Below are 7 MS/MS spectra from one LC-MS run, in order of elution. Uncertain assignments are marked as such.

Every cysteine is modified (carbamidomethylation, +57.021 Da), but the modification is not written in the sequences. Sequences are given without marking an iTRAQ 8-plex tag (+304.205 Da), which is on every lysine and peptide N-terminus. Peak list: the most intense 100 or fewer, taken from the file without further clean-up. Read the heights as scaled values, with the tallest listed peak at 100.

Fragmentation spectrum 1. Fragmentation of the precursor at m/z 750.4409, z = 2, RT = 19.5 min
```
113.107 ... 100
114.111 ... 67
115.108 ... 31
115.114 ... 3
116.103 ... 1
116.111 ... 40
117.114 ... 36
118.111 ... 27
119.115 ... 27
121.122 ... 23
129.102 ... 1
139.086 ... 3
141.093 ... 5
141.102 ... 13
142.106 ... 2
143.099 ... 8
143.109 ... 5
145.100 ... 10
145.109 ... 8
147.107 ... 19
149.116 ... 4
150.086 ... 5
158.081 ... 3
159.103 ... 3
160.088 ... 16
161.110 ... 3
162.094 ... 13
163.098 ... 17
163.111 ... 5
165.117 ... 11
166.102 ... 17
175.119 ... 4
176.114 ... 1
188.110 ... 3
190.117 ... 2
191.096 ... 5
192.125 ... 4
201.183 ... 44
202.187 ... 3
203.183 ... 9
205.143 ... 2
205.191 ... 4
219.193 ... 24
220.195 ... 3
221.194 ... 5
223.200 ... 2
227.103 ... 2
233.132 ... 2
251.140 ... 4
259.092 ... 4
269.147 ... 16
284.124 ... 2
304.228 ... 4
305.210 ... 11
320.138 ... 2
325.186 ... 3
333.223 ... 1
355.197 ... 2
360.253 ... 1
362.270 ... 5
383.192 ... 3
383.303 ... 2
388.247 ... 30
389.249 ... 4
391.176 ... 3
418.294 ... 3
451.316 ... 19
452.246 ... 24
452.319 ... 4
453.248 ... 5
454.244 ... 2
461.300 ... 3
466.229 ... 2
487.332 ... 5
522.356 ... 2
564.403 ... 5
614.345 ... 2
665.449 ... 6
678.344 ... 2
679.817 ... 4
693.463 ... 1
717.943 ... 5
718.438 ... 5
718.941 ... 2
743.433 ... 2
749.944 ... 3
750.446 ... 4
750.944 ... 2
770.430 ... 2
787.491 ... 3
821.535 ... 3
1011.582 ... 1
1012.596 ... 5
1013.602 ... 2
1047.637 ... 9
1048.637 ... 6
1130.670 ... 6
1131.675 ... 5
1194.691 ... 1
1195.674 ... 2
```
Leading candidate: M(ox)PEGVTLK picked at isotope +1
Chance of being right: 0.50
Next best: other (prob. 0.50)
Measured neutral mass: 1498.867 Da (M+1 peak)
Assignments: 113.11 -> reporter ion, 114.11 -> reporter ion, 116.11 -> reporter ion, 117.11 -> reporter ion, 115.11 -> reporter ion, 118.11 -> reporter ion, 119.12 -> reporter ion, 452.25 -> b1, 121.12 -> reporter ion, 451.32 -> y1, 305.21 -> cleaved tag, 1047.64 -> y7, 665.45 -> y3, 1048.64 -> y7+i, 718.44 -> precursor-CH4SO²⁺+i, 717.94 -> precursor-CH4SO²⁺, 564.40 -> y2, 453.25 -> b1+i, 452.32 -> y1+i, 750.45 -> precursor²⁺+i, 821.54 -> y5, 115.11 -> reporter ion, 749.94 -> precursor²⁺, 718.94 -> precursor-CH4SO²⁺+2i, 614.35 -> b3-CH4SO, 770.43 -> b5-CH4SO, 678.34 -> b3, 750.94 -> precursor²⁺+2i, 116.10 -> reporter ion

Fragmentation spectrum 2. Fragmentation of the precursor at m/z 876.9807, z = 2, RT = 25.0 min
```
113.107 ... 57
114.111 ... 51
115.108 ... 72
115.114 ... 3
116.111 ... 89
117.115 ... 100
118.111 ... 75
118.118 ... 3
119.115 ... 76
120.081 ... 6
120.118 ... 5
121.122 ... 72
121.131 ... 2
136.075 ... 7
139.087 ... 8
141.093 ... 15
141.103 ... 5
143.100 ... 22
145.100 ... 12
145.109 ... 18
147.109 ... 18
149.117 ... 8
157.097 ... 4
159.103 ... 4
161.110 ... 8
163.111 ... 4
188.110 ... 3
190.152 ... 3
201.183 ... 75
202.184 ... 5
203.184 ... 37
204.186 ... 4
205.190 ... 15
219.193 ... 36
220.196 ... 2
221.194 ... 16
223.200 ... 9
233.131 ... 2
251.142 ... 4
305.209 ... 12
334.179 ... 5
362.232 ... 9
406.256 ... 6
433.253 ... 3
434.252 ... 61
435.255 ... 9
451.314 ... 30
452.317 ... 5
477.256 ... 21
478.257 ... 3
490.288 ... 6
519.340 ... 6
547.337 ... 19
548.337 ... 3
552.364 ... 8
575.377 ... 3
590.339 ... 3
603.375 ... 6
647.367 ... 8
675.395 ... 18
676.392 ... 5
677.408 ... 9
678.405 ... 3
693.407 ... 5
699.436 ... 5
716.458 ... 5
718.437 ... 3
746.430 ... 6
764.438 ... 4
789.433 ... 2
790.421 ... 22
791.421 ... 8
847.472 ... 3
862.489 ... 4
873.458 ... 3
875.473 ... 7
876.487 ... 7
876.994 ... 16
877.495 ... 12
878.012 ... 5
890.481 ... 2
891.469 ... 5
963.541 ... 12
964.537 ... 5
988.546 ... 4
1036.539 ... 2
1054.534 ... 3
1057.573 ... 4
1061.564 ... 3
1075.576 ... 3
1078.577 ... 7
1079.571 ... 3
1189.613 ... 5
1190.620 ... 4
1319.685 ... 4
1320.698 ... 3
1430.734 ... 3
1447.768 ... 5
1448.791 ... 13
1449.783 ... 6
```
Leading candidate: ELQN(deam)TYFTK
Chance of being right: 0.99
Precursor error: -4.9 ppm | Protein: Phycobilisome 7.8 kDa linker polypeptide, allophycocyanin-associated, core (apcC, B0JRU6) | Organism: Microcystis aeruginosa | Measured neutral mass: 1751.947 Da
Assignments: 117.12 -> reporter ion, 116.11 -> reporter ion, 119.12 -> reporter ion, 118.11 -> reporter ion, 121.12 -> reporter ion, 115.11 -> reporter ion, 434.25 -> b1, 113.11 -> reporter ion, 114.11 -> reporter ion, 451.31 -> y1, 790.42 -> b4, 547.34 -> b2, 675.40 -> b3, 305.21 -> cleaved tag, 963.54 -> y5, 435.26 -> b1+i, 552.36 -> y2, 791.42 -> b4+i, 136.08 -> imm Y, 1078.58 -> y6, 519.34 -> a2, 406.26 -> a1, 676.39 -> b3+i, 891.47 -> b5, 699.44 -> y3, 452.32 -> y1+i, 120.12 -> reporter ion, 964.54 -> y5+i, 1189.61 -> y7-NH3, 862.49 -> y4, 1190.62 -> y7-NH3+i, 873.46 -> b5-H2O, 1054.53 -> b6, 548.34 -> b2+i, 115.11 -> reporter ion, 1079.57 -> y6+i, 118.12 -> reporter ion

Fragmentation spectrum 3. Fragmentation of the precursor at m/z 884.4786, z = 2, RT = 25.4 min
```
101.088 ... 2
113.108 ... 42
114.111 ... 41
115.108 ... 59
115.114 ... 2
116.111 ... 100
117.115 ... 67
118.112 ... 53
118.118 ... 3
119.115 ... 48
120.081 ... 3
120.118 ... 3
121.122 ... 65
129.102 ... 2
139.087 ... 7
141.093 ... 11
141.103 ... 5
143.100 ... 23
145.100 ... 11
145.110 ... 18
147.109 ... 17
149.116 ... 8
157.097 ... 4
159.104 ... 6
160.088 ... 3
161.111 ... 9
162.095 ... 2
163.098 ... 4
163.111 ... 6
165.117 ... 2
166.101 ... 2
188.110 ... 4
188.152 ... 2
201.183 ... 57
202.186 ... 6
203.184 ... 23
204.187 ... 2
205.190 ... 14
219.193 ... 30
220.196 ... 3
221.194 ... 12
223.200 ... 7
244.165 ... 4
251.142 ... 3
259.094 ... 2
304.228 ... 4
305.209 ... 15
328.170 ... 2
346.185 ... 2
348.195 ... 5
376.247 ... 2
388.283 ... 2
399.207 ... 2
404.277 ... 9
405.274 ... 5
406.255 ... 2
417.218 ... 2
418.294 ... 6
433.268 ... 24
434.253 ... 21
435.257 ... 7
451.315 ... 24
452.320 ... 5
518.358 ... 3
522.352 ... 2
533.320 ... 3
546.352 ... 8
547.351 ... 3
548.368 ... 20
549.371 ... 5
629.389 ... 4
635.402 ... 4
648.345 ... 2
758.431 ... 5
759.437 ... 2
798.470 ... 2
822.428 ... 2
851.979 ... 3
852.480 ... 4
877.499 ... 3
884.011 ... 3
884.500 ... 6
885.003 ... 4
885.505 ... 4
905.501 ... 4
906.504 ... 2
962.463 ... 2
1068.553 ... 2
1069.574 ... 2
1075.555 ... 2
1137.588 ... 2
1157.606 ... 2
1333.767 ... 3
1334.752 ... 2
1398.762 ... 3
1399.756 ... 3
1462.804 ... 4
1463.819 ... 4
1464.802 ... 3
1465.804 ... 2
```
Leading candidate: QLM(ox)EFYSPK picked at isotope +1
Chance of being right: 0.99
Protein: Nuclear transport factor 2 family protein (MAE_21730, B0JFZ0) | Organism: Microcystis aeruginosa | Measured neutral mass: 1766.943 Da (M+1 peak)
Assignments: 116.11 -> reporter ion, 117.12 -> reporter ion, 121.12 -> reporter ion, 115.11 -> reporter ion, 118.11 -> reporter ion, 119.12 -> reporter ion, 113.11 -> reporter ion, 114.11 -> reporter ion, 433.27 -> b1, 451.32 -> y1, 548.37 -> y2, 305.21 -> cleaved tag, 546.35 -> b2, 452.32 -> y1+i, 758.43 -> b4-CH4SO, 549.37 -> y2+i, 405.27 -> a1, 852.48 -> precursor-CH4SO²⁺+i, 905.50 -> b5-CH4SO, 629.39 -> b3-CH4SO, 635.40 -> y3, 851.98 -> precursor-CH4SO²⁺, 518.36 -> a2, 118.12 -> reporter ion, 547.35 -> b2+i, 120.12 -> reporter ion, 822.43 -> b4, 115.11 -> reporter ion, 906.50 -> b5-CH4SO+i, 798.47 -> y4, 759.44 -> b4-CH4SO+i, 1157.61 -> y7-CH4SO

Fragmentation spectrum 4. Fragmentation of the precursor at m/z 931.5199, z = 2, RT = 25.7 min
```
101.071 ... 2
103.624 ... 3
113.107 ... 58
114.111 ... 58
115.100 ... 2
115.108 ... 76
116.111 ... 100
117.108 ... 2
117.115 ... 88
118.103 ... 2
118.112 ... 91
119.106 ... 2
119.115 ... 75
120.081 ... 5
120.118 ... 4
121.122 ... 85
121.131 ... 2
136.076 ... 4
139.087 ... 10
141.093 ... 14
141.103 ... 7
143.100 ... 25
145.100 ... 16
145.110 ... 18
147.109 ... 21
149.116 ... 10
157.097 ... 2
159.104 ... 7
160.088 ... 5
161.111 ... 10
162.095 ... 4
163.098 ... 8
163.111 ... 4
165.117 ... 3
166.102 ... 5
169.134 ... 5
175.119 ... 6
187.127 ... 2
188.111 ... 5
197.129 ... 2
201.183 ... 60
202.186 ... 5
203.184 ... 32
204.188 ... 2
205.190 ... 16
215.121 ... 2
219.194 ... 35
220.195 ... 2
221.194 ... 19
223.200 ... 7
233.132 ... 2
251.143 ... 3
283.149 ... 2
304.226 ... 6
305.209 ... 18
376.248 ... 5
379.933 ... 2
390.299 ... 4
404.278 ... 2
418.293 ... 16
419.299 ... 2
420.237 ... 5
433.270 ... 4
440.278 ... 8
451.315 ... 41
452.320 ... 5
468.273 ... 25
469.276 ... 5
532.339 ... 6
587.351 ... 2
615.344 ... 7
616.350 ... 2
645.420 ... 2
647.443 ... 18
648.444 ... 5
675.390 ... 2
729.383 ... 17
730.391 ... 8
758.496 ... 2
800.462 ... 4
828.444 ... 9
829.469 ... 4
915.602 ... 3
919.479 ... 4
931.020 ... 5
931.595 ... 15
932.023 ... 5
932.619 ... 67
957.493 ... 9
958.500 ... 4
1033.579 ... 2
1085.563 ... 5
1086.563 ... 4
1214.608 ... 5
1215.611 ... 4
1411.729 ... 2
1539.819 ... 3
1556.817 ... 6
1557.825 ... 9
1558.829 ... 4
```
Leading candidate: YFNVEQEPVK picked at isotope +1
Chance of being right: 0.99
Protein: Chloroplastic outer envelope membrane protein homolog (MAE_39210, B0JQ19) | Organism: Microcystis aeruginosa | Measured neutral mass: 1861.025 Da (M+1 peak)
Assignments: 116.11 -> reporter ion, 118.11 -> reporter ion, 117.12 -> reporter ion, 121.12 -> reporter ion, 115.11 -> reporter ion, 119.12 -> reporter ion, 113.11 -> reporter ion, 114.11 -> reporter ion, 451.32 -> y1, 468.27 -> b1, 305.21 -> cleaved tag, 647.44 -> y3, 729.38 -> b3, 957.49 -> b5, 828.44 -> b4, 730.39 -> b3+i, 440.28 -> a1, 615.34 -> b2, 452.32 -> y1+i, 1214.61 -> b7, 931.02 -> precursor²⁺, 648.44 -> y3+i, 469.28 -> b1+i, 1085.56 -> b6, 120.12 -> reporter ion, 800.46 -> a4, 1086.56 -> b6+i, 958.50 -> b5+i, 1215.61 -> b7+i, 136.08 -> imm Y, 587.35 -> a2, 118.10 -> reporter ion, 117.11 -> reporter ion, 1033.58 -> y6, 616.35 -> b2+i, 101.07 -> imm Q, 119.11 -> reporter ion

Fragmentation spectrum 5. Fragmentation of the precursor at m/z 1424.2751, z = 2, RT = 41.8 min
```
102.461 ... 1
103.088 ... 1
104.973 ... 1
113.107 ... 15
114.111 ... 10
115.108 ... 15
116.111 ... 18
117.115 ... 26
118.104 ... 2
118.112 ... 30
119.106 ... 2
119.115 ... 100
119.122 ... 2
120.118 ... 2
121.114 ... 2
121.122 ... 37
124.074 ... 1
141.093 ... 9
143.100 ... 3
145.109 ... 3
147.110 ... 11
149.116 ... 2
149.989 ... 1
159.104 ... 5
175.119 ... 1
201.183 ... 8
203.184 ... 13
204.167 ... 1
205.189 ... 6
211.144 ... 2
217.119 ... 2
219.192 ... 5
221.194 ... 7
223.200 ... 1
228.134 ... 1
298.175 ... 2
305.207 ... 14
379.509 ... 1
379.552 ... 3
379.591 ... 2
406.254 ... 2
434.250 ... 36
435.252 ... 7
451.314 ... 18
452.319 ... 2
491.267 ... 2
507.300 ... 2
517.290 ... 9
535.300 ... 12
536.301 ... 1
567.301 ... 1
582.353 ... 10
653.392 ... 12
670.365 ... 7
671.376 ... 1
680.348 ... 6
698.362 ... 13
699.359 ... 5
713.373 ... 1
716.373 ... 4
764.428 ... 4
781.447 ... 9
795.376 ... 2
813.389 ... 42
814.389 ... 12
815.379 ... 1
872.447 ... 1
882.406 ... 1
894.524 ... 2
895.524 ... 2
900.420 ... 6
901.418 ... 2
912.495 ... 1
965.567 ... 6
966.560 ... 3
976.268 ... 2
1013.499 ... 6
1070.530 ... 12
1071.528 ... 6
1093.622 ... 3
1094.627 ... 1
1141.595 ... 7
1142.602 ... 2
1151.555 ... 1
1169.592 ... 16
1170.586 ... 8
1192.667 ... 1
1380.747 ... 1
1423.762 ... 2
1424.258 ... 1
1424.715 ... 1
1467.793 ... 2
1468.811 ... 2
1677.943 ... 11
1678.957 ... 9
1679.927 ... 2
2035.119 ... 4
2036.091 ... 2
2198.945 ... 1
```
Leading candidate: ETYN(deam)SLGVPISSTVQAIQAMK picked at isotope +1
Chance of being right: 0.90
Protein: Allophycocyanin beta subunit (apcB, B0JRU8) | Organism: Microcystis aeruginosa | Measured neutral mass: 2846.536 Da (M+1 peak)
Assignments: 119.12 -> reporter ion, 813.39 -> b4, 121.12 -> reporter ion, 434.25 -> b1, 118.11 -> reporter ion, 117.12 -> reporter ion, 451.31 -> y1, 116.11 -> reporter ion, 1169.59 -> b8, 115.11 -> reporter ion, 113.11 -> reporter ion, 698.36 -> b3, 1070.53 -> b7, 814.39 -> b4+i, 653.39 -> y3, 535.30 -> b2, 1677.94 -> y13, 582.35 -> y2, 114.11 -> reporter ion, 517.29 -> b2-H2O, 1678.96 -> y13+i, 781.45 -> y4, 1170.59 -> b8+i, 435.25 -> b1+i, 1141.60 -> a8, 670.37 -> a3, 900.42 -> b5, 1071.53 -> b7+i, 680.35 -> b3-H2O, 1013.50 -> b6, 965.57 -> y6, 699.36 -> b3+i, 764.43 -> y4-NH3, 1093.62 -> y7, 1467.79 -> y11, 119.11 -> reporter ion, 894.52 -> y5, 1423.76 -> precursor²⁺, 406.25 -> a1, 901.42 -> b5+i, 298.18 -> PIS internal, 452.32 -> y1+i, 895.52 -> y5+i, 1142.60 -> a8+i, 211.14 -> PI internal, 120.12 -> reporter ion, 795.38 -> b4-H2O, 121.11 -> reporter ion, 118.10 -> reporter ion, 507.30 -> a2, 119.12 -> reporter ion, 1094.63 -> y7+i, 882.41 -> b5-H2O, 1424.26 -> precursor²⁺+i, 536.30 -> b2+i, 228.13 -> VQ internal

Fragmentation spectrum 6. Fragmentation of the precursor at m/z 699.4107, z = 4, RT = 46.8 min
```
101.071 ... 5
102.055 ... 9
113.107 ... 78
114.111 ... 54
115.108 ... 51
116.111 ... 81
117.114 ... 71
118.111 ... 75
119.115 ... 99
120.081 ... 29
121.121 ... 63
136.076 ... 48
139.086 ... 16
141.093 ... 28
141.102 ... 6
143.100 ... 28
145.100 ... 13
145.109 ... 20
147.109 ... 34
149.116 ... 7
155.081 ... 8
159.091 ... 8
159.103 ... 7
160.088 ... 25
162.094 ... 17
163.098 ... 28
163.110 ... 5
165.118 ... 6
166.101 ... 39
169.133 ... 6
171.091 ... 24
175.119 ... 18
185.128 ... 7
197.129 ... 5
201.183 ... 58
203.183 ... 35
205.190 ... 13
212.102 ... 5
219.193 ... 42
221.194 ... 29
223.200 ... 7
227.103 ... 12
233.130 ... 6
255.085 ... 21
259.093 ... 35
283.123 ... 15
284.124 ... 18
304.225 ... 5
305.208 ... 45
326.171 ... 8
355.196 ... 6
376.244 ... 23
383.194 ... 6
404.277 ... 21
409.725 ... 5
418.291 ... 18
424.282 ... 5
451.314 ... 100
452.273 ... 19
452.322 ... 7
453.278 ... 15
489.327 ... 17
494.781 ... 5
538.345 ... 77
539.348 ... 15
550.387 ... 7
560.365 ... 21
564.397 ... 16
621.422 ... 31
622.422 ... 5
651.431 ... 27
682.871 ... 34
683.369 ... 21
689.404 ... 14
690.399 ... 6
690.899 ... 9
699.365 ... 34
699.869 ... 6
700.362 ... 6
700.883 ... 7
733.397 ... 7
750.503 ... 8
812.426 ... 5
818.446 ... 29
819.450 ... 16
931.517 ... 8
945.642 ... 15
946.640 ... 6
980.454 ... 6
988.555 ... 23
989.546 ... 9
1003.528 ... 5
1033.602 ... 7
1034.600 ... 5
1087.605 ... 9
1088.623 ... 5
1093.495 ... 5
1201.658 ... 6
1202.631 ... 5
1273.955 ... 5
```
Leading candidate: ALAEELGVNYIALVGPEVISK picked at isotope +1
Chance of being right: 0.98
Protein: Cell division protein (ftsH, B0JPM0) | Organism: Microcystis aeruginosa | Measured neutral mass: 2793.614 Da (M+1 peak)
Assignments: 451.31 -> y1, 119.12 -> reporter ion, 116.11 -> reporter ion, 113.11 -> reporter ion, 538.35 -> y2, 118.11 -> reporter ion, 117.11 -> reporter ion, 121.12 -> reporter ion, 114.11 -> reporter ion, 115.11 -> reporter ion, 136.08 -> imm Y, 305.21 -> cleaved tag, 818.45 -> b5, 651.43 -> y3, 988.56 -> b7, 376.24 -> b1, 560.37 -> b3, 489.33 -> b2, 819.45 -> b5+i, 539.35 -> y2+i, 689.40 -> b4, 102.06 -> imm E, 1087.61 -> b8, 750.50 -> y4, 931.52 -> b6, 1033.60 -> y7, 1201.66 -> b9, 1034.60 -> y7+i

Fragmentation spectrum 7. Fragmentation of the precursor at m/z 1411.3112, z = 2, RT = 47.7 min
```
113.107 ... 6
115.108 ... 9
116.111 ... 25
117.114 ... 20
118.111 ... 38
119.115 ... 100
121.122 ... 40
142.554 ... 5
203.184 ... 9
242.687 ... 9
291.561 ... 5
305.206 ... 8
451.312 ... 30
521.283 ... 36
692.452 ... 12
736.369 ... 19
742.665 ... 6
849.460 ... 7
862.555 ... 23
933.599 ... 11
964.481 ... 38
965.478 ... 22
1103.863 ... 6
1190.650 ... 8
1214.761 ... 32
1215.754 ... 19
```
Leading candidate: TDTNLDILSLTDPAIAGILQK picked at isotope +1
Chance of being right: 0.99
Protein: Serine hydroxymethyltransferase (glyA, B0JPX8) | Organism: Microcystis aeruginosa | Measured neutral mass: 2820.608 Da (M+1 peak)
Assignments: 119.12 -> reporter ion, 121.12 -> reporter ion, 964.48 -> b6, 118.11 -> reporter ion, 521.28 -> b2, 1214.76 -> y9, 451.31 -> y1, 116.11 -> reporter ion, 862.56 -> y5, 965.48 -> b6+i, 117.11 -> reporter ion, 1215.75 -> y9+i, 736.37 -> b4, 692.45 -> y3, 933.60 -> y6, 115.11 -> reporter ion, 1190.65 -> b8, 849.46 -> b5, 113.11 -> reporter ion

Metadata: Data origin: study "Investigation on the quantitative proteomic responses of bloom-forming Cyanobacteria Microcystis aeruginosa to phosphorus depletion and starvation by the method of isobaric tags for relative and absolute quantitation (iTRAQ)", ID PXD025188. The sample was sourced from Microcystis aeruginosa. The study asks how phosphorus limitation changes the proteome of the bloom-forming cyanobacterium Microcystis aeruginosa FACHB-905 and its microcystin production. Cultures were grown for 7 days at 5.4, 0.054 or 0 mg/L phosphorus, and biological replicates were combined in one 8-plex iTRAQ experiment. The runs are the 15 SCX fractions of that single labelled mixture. Sample details: strain: FACHB-905; material: cells; medium: BG-11 with varied phosphorus; time: 7 days; mixed conditions: phosphorus 5.4 mg/L (2 replicates), 0.054 mg/L (3 replicates), 0 mg/L (3 replicates); fraction: SCX fraction 6. Digestion protease: trypsin. The fragmentation method was HCD, and the measurements were made on Q Exactive HF.